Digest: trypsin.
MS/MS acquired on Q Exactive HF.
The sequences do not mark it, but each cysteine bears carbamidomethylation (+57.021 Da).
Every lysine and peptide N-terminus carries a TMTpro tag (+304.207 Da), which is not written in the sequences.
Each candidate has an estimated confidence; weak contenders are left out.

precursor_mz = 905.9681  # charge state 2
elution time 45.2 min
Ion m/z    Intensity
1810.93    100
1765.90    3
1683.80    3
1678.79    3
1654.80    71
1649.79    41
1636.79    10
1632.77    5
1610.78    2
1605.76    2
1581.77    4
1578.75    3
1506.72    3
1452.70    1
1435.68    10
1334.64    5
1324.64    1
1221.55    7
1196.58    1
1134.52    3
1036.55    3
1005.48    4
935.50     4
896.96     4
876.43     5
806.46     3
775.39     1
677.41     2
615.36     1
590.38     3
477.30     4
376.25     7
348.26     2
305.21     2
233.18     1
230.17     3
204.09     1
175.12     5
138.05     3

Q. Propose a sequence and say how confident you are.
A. ATLSEETCQQLAR [0.99]

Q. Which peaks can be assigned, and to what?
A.
mz,ion
1810.93,p
1435.68,y12
1221.55,y10
376.25,b1
876.43,y7
1334.64,y11
175.12,y1
1005.48,y8
896.96,p-18^2+
935.50,b6
477.30,b2
1036.55,b7
806.46,b5
590.38,b3
1134.52,y9
348.26,a1
677.41,b4
305.21,whole tag
1324.64,b9
775.39,y6
1196.58,b8
1452.70,b10
615.36,y5

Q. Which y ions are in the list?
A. y1, y5, y6, y7, y8, y9, y10, y11 and y12.

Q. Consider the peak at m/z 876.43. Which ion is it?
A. At m/z 876.43 the ion is y7, which denotes the last 7 residues (TCQQLAR), charge 1+.